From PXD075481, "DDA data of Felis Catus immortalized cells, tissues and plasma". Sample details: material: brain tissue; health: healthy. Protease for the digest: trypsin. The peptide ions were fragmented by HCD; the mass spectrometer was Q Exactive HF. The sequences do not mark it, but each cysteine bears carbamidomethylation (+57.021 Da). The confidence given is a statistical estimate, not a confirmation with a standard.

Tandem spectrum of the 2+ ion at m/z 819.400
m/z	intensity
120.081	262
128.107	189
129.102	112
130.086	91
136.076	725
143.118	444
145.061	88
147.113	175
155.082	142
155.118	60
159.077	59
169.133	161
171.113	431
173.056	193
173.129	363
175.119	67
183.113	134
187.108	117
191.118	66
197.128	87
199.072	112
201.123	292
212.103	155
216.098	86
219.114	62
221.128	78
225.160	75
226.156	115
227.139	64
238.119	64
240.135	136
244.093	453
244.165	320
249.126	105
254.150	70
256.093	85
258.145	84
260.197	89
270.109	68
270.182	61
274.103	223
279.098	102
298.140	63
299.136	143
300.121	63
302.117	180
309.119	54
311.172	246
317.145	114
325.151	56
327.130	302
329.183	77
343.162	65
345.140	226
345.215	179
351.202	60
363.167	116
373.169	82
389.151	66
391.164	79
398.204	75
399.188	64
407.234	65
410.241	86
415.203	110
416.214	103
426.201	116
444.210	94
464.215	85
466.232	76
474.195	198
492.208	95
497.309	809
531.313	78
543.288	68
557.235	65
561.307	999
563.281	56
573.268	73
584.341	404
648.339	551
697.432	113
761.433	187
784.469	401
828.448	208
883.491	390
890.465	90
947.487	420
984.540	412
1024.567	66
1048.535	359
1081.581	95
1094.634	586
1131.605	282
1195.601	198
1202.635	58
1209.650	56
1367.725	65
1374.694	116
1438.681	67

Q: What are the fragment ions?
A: 147.113 [y1] | 260.197 [y2] | 407.234 [y3] | 561.307 [y5] | 648.339 [y6] | 890.465 [y8] | 947.487 [y9] | 1048.535 [y10] | 1195.601 [y11] | 201.123 [b2] | 129.102 [y1-H2O] | 130.086 [y1-NH3] | 497.309 [y5-CH4SO] | 584.341 [y6-CH4SO] | 883.491 [y9-CH4SO] | 984.540 [y10-CH4SO] | 1131.605 [y11-CH4SO] | 1202.635 [y12-CH4SO] | 183.113 [b2-H2O] | 298.140 [b3-NH3] | 426.201 [b5-NH3] | 573.268 [b6-NH3] | 173.129 [a2] | 302.117 [internal-PGM[Oxidation]] | 389.151 [internal-SPGM[Oxidation]] | 415.203 [internal-PGM[Oxidation]I] | 120.081 [immonium F]

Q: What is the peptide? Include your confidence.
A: VTNGAFTGEISPGM[Oxidation]IK (90%)

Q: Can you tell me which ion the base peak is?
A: m/z 561.307 is labelled y5, which refers to the last 5 residues (PGMIK), charge 1+.

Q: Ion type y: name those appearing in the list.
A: y1, y2, y3, y5, y6, y8, y9, y10 and y11.

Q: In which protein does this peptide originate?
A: Triosephosphate isomerase (USP5, A0ABI7XRR2), residues 911 to 926.

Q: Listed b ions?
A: b2.